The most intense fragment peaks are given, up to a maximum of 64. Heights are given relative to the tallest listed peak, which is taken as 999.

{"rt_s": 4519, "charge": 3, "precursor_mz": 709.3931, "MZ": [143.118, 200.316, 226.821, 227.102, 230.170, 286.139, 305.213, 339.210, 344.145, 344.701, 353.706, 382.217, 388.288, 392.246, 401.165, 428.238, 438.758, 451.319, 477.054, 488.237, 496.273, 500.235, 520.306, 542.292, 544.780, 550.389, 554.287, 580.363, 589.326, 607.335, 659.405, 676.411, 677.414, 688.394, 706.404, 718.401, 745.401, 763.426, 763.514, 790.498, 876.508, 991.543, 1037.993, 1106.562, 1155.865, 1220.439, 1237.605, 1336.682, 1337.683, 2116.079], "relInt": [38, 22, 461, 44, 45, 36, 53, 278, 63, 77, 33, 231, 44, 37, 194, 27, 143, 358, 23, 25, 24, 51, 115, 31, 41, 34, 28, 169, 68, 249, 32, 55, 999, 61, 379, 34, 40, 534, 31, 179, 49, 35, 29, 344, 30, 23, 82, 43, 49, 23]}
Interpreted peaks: 451.319 y1; 580.363 y2; 677.414 y3; 339.210 y3++; 790.498 y4; 392.246 b1; 520.306 b3; 607.335 b4; 706.404 b5; 763.426 b6; 876.508 b7; 991.543 b8; 1106.562 b9; 1237.605 b10; 1336.682 b11; 659.405 y3-H2O; 589.326 b4-H2O; 688.394 b5-H2O; 227.102 internal-PE; 286.139 internal-GID; 344.145 internal-IDD; 401.165 internal-GIDD; 305.213 whole tag; 1337.683 b11 M+1
Best hit: [TMTpro]-SGASVGIDDMVIPEK[TMTpro], 0.99
Formula: C80[13C]14H158N18[15N]4O30S
Precursor mass error: -0.5 ppm
Matched intensity: 73%
Observed mass: 2125.157 Da
Residues whose order the peaks leave open: G2-A3

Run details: Digest: trypsin. The experiment used Orbitrap Fusion Lumos as its mass spectrometer.